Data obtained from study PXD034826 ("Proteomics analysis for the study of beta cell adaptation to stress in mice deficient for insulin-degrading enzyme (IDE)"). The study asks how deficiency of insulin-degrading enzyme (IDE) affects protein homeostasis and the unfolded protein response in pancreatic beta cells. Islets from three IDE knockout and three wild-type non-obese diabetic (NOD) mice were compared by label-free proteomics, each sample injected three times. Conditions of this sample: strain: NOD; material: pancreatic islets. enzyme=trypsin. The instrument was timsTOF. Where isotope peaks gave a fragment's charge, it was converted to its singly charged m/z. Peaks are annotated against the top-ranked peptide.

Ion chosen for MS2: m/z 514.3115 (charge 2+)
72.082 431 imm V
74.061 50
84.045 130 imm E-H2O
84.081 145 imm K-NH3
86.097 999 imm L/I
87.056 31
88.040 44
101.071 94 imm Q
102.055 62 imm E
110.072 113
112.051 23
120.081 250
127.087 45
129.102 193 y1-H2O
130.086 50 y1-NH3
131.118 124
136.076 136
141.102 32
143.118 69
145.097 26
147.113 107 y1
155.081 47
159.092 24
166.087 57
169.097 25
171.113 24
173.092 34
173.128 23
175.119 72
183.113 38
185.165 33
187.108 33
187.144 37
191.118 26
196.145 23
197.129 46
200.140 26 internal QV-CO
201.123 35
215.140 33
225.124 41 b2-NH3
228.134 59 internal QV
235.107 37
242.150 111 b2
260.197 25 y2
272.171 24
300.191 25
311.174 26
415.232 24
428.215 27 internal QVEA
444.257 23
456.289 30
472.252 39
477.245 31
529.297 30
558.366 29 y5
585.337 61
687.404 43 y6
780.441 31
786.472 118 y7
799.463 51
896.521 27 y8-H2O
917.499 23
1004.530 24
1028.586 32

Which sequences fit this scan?
LQVEAQVLK 0.95